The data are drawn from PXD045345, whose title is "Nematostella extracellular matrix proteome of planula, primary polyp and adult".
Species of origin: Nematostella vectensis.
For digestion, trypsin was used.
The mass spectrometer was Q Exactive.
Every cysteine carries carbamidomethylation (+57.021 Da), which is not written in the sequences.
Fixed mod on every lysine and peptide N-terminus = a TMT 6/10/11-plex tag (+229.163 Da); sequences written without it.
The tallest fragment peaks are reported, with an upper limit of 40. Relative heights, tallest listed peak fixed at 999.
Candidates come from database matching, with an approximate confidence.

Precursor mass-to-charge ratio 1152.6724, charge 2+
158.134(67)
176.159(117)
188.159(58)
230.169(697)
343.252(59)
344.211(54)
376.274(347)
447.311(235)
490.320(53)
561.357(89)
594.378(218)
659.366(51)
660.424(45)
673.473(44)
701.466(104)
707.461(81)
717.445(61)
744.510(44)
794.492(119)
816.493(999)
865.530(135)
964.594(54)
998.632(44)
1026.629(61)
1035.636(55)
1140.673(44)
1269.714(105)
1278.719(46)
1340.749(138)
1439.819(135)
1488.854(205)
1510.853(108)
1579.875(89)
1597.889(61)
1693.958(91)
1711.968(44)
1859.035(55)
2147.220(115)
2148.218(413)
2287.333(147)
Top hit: NKDPINEAVASLFAK
Chance of being right: 90%
Alternative assignments: nothing close
Modified residues: only the fixed ones
Calculated monoisotopic mass: 2303.3458 Da
Error: -6.7 ppm
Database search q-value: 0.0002
Residues whose order the peaks leave open: P4-I5
Fragment assignments: 230.169 [whole tag], 344.211 [b1], 376.274 [y1], 447.311 [y2], 594.378 [y3], 673.473 [a2], 701.466 [b2], 707.461 [y4], 794.492 [y5], 816.493 [b3], 865.530 [y6], 964.594 [y7], 998.632 [a5], 1026.629 [b5], 1035.636 [y8], 1140.673 [b6], 1269.714 [b7], 1278.719 [y10], 1340.749 [b8], 1439.819 [b9], 1488.854 [y12], 1510.853 [b10], 1579.875 [b11-H2O], 1597.889 [b11]